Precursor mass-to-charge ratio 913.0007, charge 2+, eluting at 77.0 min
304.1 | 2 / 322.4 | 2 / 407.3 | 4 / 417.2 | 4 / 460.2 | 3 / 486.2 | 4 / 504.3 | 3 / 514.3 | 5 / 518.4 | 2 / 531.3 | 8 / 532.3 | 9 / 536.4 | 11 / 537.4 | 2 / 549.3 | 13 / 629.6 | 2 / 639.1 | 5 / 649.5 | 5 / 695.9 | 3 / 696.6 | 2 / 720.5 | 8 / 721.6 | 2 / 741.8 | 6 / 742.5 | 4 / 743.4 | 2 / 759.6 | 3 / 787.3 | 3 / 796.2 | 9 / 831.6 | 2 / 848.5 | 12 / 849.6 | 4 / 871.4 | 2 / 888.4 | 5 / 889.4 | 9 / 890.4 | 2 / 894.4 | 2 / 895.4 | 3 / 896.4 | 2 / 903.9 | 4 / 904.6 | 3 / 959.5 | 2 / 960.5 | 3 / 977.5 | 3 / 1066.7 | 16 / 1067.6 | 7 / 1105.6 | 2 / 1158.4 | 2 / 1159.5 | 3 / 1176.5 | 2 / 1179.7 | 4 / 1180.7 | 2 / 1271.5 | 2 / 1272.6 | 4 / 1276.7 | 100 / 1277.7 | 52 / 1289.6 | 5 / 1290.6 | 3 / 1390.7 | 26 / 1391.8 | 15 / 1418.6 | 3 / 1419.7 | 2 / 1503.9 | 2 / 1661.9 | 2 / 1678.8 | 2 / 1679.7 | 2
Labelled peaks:
536.4  y4
649.5  y5 +I
720.5  y6 +A
848.5  y7 +Q
1066.7  y9 +FA
1179.7  y10 +L
1276.7  y11 +P
639.1  y11²⁺
1390.7  y12 +N
695.9  y12²⁺
796.2  y14²⁺ +SL
549.3  b5
759.6  b7 +PL
977.5  b9 +FA
1105.6  b10 +Q
1176.5  b11 +A
1289.6  b12 +I
1418.6  b13 +E
1678.8  b15 +FL
518.4  y4-H2O
304.1  b3-H2O
417.2  b4-H2O
531.3  b5-H2O
532.3  b5-NH3
742.5  b7-NH3
888.4  b8-H2O
889.4  b8-NH3
959.5  b9-H2O
960.5  b9-NH3
1159.5  b11-NH3
1272.6  b12-NH3
537.4  y4 iso1
721.6  y6 iso1
743.4  b7-NH3 iso1
849.6  y7 iso1
890.4  b8-NH3 iso1
1067.6  y9 iso1
1180.7  y10 iso1
1277.7  y11 iso1
1290.6  b12 iso1
1391.8  y12 iso1
1419.7  b13 iso1
1679.7  b15 iso1
ID: YASLNPLFAQAIEFLK, probability 99%
Chemical formula: C88H133N19O23
Calculated monoisotopic mass: 1823.9822 Da
Mass error: +2.6 ppm
Intensity explained: 87%
Neutral mass: 1823.987 Da

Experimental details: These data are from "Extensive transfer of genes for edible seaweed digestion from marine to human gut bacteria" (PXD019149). In terms of species, the sample is from Bacteroides thetaiotaomicron. Bacteroides thetaiotaomicron strain 3731 was grown on seaweed-derived carrageenan or galactose as the sole carbon source, in triplicate. Soluble, secreted and membrane proteomes were enriched and analysed by LC-MS/MS to find proteins used in seaweed polysaccharide degradation. Recorded for this sample: strain: 3731. The protease here was trypsin. Mass spectrometer LTQ Orbitrap Classic, fragmentation CID. The fragment scans are low resolution (about ±0.5 m/z).